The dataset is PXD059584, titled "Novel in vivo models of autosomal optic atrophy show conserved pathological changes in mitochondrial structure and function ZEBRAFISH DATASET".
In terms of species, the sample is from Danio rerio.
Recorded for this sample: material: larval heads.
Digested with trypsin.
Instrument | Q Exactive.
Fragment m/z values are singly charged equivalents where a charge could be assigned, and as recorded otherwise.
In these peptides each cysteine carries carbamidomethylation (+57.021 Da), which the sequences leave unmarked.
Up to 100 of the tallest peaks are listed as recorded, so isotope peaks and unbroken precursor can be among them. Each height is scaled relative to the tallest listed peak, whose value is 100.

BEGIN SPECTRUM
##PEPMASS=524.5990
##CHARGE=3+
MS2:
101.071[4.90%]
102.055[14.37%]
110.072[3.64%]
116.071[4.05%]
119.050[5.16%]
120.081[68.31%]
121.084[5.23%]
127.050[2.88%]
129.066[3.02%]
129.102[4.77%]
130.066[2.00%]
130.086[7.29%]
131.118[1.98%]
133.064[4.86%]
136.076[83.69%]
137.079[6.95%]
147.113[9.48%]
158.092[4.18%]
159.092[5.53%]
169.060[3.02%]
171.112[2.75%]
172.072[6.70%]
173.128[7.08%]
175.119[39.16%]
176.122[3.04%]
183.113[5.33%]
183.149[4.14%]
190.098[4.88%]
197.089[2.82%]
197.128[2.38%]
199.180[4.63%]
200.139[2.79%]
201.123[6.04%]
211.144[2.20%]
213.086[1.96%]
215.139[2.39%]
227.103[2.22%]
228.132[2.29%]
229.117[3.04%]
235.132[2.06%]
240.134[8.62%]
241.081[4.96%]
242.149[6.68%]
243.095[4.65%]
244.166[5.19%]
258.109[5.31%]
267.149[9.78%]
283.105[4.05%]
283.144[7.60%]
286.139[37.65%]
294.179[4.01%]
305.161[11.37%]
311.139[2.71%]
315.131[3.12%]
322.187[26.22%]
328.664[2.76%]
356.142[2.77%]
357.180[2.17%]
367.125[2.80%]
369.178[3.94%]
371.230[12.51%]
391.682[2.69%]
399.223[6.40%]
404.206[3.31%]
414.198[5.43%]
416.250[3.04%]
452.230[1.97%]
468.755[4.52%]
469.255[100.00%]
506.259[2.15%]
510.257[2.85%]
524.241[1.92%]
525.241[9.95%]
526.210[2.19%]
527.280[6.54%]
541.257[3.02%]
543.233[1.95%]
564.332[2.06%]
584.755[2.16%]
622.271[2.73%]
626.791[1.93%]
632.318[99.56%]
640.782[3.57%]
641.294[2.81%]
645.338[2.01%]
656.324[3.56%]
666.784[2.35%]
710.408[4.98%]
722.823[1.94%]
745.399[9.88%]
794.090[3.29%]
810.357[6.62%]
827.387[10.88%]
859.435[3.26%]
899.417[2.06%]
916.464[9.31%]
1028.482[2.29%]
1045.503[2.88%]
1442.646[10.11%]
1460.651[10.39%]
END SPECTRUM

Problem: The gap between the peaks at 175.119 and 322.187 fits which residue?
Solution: Observed difference: 147.068. Matching residue: phenylalanine (F). Residue mass: 147.068.

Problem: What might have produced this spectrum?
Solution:
1. IGDLQEGNLYFFR, probability 0.99

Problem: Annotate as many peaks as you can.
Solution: y1 = 175.119 | y2 = 322.187 | y3 = 469.255 | y3 2+ = 235.132 | y4 = 632.318 | y5 = 745.399 | y6 = 859.435 | y7 = 916.464 | y8 = 1045.503 | b2 = 171.112 | b3 = 286.139 | b4 = 399.223 | b5 = 527.280 | b6 = 656.324 | b8 = 827.387 | y1-NH3 = 158.092 | y2-NH3 = 305.161 | y3-NH3 = 452.230 | y8-NH3 = 1028.482 | b5-NH3 = 510.257 | b8-NH3 = 810.357 | a4 = 371.230 | internal GN = 172.072 | internal NL-CO = 200.139 | internal DL-CO = 201.123 | internal NL = 228.132 | internal DL = 229.117 | internal LQ = 242.149 | internal QE = 258.109 | internal YF-CO = 283.144 | internal YF = 311.139 | internal QEG = 315.131 | internal GDLQ = 414.198 | imm(Q) = 101.071 | imm(E) = 102.055 | imm(F) = 120.081 | imm(Y) = 136.076 | imm(F) 13C = 121.084 | imm(Y) 13C = 137.079 | y1 13C = 176.122

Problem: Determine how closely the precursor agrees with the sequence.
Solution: Compared with the calculated m/z (524.5999), the error amounts to -1.8 ppm.